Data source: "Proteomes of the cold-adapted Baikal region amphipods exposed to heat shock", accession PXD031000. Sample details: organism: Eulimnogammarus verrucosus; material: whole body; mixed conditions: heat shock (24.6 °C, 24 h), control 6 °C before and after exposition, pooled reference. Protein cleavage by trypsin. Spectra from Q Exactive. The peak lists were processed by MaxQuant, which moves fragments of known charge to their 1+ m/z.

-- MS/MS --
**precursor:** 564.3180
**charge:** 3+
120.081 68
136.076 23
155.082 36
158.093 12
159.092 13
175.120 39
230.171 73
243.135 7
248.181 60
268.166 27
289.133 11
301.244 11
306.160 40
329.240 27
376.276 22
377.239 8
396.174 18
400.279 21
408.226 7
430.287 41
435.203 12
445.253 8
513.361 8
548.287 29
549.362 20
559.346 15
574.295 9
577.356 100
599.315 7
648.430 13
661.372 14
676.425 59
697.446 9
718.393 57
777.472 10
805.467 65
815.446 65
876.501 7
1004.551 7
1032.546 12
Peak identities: [(175.12, "y_1"), (306.16, "y_2"), (435.20, "y_3"), (548.29, "y_4"), (661.37, "y_5"), (718.39, "y_6"), (815.45, "y_7"), (408.23, "y_7 2+"), (329.24, "b_1"), (430.29, "b_2"), (577.36, "b_3"), (676.43, "b_4"), (805.47, "b_5"), (876.50, "b_6"), (158.09, "y_1-NH3"), (289.13, "y_2-NH3"), (559.35, "b_3-H2O"), (301.24, "a_1"), (549.36, "a_3"), (648.43, "a_4"), (777.47, "a_5"), (155.08, "int. PG"), (243.14, "int. LE"), (268.17, "int. PGI"), (120.08, "immonium F"), (230.17, "intact tag")]
Putative peptide: [TMT6plex]-VTFVEAPGILEMR
Certainty: 99%
PTMs: a TMT 6/10/11-plex tag on the N-terminus; Molecular formula: C74[13C]4H128N17[15N]O21S; Termini: one end was not made by the enzyme; Order not shown by the fragments: none